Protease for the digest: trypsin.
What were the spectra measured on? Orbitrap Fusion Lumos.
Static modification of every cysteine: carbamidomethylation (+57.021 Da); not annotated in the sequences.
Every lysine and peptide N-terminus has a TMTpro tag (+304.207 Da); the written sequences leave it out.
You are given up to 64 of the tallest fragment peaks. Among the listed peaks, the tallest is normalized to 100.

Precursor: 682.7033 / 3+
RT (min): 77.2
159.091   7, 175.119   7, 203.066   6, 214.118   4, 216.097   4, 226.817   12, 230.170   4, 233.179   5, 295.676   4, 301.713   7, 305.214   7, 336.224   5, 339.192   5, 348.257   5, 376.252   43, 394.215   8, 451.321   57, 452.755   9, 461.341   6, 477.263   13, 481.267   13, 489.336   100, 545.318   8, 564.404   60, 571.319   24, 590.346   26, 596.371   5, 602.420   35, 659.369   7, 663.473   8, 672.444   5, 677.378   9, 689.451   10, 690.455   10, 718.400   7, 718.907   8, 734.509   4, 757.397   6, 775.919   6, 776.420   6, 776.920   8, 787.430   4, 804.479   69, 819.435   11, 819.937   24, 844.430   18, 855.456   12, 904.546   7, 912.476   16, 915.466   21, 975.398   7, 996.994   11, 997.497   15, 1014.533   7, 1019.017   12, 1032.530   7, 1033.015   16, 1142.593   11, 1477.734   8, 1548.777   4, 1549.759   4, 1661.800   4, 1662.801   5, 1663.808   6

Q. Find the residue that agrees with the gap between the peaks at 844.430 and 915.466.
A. The gap equals 71.036 and corresponds to alanine (A), which has a residue mass of 71.037.

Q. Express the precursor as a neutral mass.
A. That works out to 2045.088 Da: (m/z − 1.00728) × 3.

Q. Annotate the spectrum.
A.
m/z 159.091: Imm-W
m/z 175.119: y1+
m/z 305.214: cleaved tag
m/z 477.263: b2+
m/z 571.319: y5+
m/z 590.346: b3+
m/z 659.369: b4-H2O+
m/z 677.378: b4+
m/z 757.397: y6+
m/z 776.420: y15-H2O++
m/z 776.920: y15-H2O++ M+1
m/z 787.430: b5-H2O+
m/z 844.430: y7+
m/z 915.466: y8+
m/z 1014.533: y9+
m/z 1142.593: y11+

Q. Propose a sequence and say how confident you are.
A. N(+0.98)GISQVGAVASWPIADR
Reliability: near certain

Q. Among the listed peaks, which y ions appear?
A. y1, y5, y6, y7, y8, y9 and y11.

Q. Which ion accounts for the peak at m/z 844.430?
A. It is y7+ at m/z 844.430: the last 7 residues (SWPIADR), charge 1+.

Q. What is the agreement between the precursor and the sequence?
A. The expected m/z is 682.7028, making the error +0.7 ppm.